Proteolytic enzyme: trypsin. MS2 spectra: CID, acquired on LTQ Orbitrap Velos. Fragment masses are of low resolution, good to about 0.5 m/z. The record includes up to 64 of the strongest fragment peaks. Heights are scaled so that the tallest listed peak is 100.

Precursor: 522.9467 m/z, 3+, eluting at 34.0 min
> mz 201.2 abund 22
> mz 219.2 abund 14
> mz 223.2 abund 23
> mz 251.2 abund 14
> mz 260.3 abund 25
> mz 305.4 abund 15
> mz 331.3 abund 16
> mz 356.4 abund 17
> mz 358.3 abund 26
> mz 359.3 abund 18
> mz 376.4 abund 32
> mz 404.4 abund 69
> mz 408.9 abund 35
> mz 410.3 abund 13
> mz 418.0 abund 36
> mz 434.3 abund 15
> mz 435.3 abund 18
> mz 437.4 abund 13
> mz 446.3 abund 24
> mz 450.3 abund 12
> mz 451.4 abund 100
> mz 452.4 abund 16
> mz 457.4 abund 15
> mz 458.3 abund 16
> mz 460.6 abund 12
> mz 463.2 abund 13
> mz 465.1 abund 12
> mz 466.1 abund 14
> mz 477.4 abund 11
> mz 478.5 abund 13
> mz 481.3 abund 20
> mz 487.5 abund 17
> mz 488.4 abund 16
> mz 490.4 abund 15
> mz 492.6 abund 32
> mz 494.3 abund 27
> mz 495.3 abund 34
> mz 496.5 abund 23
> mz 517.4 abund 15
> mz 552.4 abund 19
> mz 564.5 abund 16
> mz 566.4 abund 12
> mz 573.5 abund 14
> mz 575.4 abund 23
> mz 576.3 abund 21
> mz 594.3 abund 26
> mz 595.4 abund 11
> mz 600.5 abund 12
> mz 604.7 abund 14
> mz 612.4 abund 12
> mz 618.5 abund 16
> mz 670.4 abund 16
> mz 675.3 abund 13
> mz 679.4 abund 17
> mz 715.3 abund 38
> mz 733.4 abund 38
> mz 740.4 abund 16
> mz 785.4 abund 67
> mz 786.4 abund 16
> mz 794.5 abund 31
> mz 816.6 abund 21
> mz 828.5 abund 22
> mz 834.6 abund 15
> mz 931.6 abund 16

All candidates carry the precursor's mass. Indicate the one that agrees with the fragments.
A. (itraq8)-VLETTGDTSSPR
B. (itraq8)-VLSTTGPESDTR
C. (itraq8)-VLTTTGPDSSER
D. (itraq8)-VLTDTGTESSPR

(itraq8)-VLTDTGTESSPR, option D.

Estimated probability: 99%
Matched peaks: 404.4 = b1+, 733.4 = y7+, 418.0 = y8++, 376.4 = a1+, 446.3 = y4+, 575.4 = y5+, 816.6 = b5-H2O+, 359.3 = y3+, 618.5 = b3+, 834.6 = b5+, 517.4 = b2+, 600.5 = b3-H2O+